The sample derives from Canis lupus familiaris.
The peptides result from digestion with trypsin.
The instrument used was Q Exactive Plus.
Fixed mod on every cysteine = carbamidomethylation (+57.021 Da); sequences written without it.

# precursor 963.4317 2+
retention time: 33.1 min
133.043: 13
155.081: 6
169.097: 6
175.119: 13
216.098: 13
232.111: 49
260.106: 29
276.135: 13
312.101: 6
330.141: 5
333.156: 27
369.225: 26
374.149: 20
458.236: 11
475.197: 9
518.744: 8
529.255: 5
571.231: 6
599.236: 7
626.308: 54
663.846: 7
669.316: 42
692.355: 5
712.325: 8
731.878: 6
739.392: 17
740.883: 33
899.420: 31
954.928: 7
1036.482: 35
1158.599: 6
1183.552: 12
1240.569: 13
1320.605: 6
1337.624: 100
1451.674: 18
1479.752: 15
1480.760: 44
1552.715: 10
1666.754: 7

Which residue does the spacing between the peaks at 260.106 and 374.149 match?
Difference 114.043, in line with asparagine (N) (residue mass 114.043).

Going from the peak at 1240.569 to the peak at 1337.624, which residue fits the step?
The residue mass of proline (P) is 97.053, which matches the gap of 97.055.

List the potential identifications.
CVNTNPGFHCLPCPPR (confidence 99%)

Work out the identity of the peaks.
- a1, 133.043
- int PG, 155.081
- y1, 175.119
- int NT, 216.098
- a2, 232.111
- b2, 260.106
- int NTN, 330.141
- y3, 369.225
- b3, 374.149
- b4, 475.197
- y8++, 518.744
- y4, 529.255
- b5-H2O, 571.231
- int PGFHC, 599.236
- y5, 626.308
- y11++, 669.316
- int PGFHCL, 712.325
- y6, 739.392
- y7, 899.420
- p-NH3++, 954.928
- y8, 1036.482
- y9, 1183.552
- y10, 1240.569
- y11-NH3, 1320.605
- y11, 1337.624
- y12, 1451.674
- y13, 1552.715
- y14, 1666.754

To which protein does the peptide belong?
Thrombospondin-2 (THBS2, A0A8I3NB75), residues 665 to 680.

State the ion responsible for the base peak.
m/z 1337.624 corresponds to y11, i.e. the last 11 residues (PGFHCLPCPPR), charge 1+.

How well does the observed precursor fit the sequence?
Expected m/z 963.4320; deviation -0.3 ppm.

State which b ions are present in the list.
b2, b3 and b4.